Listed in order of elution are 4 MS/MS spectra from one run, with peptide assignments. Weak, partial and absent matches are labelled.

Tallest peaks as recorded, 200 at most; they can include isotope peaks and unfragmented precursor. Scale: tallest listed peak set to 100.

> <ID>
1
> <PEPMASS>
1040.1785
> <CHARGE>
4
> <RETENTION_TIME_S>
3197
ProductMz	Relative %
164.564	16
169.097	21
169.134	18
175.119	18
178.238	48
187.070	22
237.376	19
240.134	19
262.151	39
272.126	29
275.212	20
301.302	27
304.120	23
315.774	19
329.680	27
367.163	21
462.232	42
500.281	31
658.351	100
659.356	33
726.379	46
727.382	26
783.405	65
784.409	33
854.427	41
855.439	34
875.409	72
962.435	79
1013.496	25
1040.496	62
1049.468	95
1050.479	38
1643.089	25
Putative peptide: not identified

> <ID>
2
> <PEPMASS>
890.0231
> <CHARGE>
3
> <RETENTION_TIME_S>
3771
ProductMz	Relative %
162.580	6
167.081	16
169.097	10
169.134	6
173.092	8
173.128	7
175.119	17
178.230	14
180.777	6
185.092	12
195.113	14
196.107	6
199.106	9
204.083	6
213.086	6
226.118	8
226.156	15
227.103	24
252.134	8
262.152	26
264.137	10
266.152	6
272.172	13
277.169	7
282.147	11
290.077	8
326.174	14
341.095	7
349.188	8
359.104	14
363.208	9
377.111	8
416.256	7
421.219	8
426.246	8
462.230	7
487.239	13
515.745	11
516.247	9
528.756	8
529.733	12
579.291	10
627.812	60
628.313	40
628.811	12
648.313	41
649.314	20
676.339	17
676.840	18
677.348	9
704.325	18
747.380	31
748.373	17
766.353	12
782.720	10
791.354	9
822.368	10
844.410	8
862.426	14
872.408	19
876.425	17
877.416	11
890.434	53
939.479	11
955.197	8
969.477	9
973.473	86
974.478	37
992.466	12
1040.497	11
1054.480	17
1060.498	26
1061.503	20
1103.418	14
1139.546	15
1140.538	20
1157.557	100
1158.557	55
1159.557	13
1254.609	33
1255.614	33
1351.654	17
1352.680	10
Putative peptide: EC[+57.0215]SLS[+79.9663]PKS[+79.9663]TS[+79.9663]PPPSPEVWAESR (prob. 0.45); EC[+57.0215]SLS[+79.9663]PKST[+79.9663]S[+79.9663]PPPSPEVWAESR (prob. 0.20); EC[+57.0215]S[+79.9663]LS[+79.9663]PKSTS[+79.9663]PPPSPEVWAESR (prob. 0.10); EC[+57.0215]SLS[+79.9663]PKS[+79.9663]T[+79.9663]SPPPSPEVWAESR (prob. 0.10); another sequence or form (prob. 0.15)
The site of the modification is ambiguous.
Interpreted peaks, taking the likeliest candidate:
* 167.08 = internal-PS-H2O
* 175.12 = y1
* 185.09 = internal-PS
* 195.11 = internal-PP
* 199.11 = internal-PE-CO
* 226.16 = internal-PK
* 227.10 = internal-PE
* 262.15 = y2
* 264.14 = internal-PPS-H2O
* 282.15 = internal-PPS
* 290.08 = b2
* 359.10 = b3-H2O
* 377.11 = b3
* 462.23 = y4
* 487.24 = y8++
* 579.29 = y10++
* 627.81 = y11++
* 628.31 = y11++ isotope
* 628.81 = y11++ 2nd isotope
* 648.31 = y5
* 649.31 = y5 isotope
* 676.34 = y12++
* 676.84 = y12++ isotope
* 747.38 = y6
* 876.43 = y7
* 973.47 = y8
* 974.48 = y8 isotope
* 1060.50 = y9
* 1061.50 = y9 isotope
* 1139.55 = y10-H2O
* 1140.54 = y10-NH3
* 1157.56 = y10
* 1158.56 = y10 isotope
* 1159.56 = y10 2nd isotope
* 1254.61 = y11
* 1255.61 = y11 isotope
* 1351.65 = y12

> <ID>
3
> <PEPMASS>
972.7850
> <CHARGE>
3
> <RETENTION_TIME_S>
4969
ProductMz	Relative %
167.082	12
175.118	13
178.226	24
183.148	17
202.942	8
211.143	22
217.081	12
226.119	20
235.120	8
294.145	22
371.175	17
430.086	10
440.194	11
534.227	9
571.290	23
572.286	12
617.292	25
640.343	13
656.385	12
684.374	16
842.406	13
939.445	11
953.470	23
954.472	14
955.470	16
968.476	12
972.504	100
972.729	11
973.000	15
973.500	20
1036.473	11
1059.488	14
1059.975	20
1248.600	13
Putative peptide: LPLC[+57.0215]SLPGDPGDGPQTELQRS[+79.9663]PPEFQ isolated at M+1 (prob. 0.80); LPLC[+57.0215]SLPGDPGDGPQT[+79.9663]ELQRSPPEFQ isolated at M+1 (prob. 0.05)
The site of the modification is ambiguous.
Interpreted peaks, taking the likeliest candidate:
* 183.15 = a2
* 211.14 = b2
* 294.15 = y2
* 371.18 = internal-PLC[+57.0215]
* 571.29 = b5
* 617.29 = y5
* 684.37 = b6
* 842.41 = y7-H3PO4
* 953.47 = b9
* 954.47 = b9 isotope
* 955.47 = b9 2nd isotope

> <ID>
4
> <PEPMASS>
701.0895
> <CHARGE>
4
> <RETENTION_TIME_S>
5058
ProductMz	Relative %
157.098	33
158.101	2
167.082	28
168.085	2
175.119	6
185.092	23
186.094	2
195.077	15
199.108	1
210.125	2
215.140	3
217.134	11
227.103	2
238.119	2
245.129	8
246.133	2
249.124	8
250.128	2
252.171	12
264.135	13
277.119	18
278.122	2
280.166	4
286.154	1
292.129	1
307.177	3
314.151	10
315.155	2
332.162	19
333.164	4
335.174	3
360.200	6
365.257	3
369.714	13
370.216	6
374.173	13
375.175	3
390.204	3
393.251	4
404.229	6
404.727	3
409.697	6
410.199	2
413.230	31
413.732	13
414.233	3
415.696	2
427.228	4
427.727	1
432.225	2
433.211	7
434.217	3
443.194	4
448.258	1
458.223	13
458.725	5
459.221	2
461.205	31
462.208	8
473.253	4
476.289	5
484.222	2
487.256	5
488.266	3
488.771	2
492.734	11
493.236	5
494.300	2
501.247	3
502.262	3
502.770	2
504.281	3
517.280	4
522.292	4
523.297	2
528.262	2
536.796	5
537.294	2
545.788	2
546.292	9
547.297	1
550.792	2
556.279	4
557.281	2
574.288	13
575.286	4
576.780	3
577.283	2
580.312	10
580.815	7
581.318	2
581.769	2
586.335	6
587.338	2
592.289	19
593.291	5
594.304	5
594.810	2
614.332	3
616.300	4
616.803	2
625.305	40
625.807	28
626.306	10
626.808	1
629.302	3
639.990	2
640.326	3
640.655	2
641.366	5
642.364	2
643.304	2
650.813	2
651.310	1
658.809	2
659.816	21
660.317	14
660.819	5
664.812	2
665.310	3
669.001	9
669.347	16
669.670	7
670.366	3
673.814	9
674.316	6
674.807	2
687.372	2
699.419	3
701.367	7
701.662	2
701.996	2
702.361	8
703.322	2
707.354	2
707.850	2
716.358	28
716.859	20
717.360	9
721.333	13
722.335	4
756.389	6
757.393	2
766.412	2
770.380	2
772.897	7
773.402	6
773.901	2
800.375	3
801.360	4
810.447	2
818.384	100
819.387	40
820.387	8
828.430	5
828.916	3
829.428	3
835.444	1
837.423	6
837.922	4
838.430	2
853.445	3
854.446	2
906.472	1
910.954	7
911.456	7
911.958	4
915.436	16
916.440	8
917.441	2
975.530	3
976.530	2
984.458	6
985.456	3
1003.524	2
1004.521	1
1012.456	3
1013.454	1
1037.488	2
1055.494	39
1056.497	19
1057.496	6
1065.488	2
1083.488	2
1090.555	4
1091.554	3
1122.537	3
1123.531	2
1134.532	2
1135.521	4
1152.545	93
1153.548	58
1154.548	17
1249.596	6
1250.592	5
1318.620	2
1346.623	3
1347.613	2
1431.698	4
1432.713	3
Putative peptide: unassigned

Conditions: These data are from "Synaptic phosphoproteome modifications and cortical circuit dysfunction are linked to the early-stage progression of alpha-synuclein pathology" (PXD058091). organism=Mus musculus. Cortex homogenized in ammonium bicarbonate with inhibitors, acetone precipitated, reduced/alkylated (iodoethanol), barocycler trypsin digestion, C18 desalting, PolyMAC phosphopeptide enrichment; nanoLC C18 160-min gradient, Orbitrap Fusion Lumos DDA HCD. Conditions of this sample: strain: C57; material: sensorimotor cortex homogenate; treatment: monomeric alpha-synuclein (control); time: 3 months post-injection; extract: phosphopeptide enrichment (PolyMAC). Digestion of the proteins employed trypsin. Instrument = Orbitrap Fusion Lumos; fragmentation = HCD.